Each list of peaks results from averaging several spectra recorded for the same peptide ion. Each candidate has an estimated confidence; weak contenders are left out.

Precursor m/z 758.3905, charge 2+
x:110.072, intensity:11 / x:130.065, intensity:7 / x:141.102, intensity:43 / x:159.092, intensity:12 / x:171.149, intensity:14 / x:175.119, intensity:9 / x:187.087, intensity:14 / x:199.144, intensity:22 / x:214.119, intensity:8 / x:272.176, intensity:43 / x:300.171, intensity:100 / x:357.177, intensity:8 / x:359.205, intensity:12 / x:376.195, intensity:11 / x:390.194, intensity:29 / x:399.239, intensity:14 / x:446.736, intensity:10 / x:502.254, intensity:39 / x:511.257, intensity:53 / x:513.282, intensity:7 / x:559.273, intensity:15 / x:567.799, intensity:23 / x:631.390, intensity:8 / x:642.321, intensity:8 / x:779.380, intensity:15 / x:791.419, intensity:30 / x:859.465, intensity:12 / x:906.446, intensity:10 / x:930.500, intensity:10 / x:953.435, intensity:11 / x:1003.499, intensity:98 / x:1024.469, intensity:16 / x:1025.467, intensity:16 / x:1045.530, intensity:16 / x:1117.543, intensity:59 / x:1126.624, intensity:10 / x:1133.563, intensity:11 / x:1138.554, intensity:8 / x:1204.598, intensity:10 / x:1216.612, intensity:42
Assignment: LWVNPDC(+57.02)GLKTRG
Est. probability: 99%
Modified residues: carbamidomethylation on C7
Formula: C66H106N20O19S
Theoretical neutral mass: 1514.7664 Da
Matched intensity: 54%
Backbone bonds with an ion: 6 of 12
Protein: 5-methyltetrahydropteroyltriglutamate--homocysteine methyltransferase (metE, P25665)
Residues: 720-732
Species: Escherichia coli
Stretches of unproven order: L1-W2, G8-G13
Peak labels: 159.092 [immonium W], 214.119 [internal-VN], 272.176 [a2], 300.171 [b2], 399.239 [b3], 502.254 [y9 2+], 513.282 [b4], 559.273 [y10 2+], 631.390 [y6], 791.419 [y7], 906.446 [y8], 1003.499 [y9], 1117.543 [y10], 1216.612 [y11]

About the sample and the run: The material is from Escherichia coli. Fragmentation mode: HCD.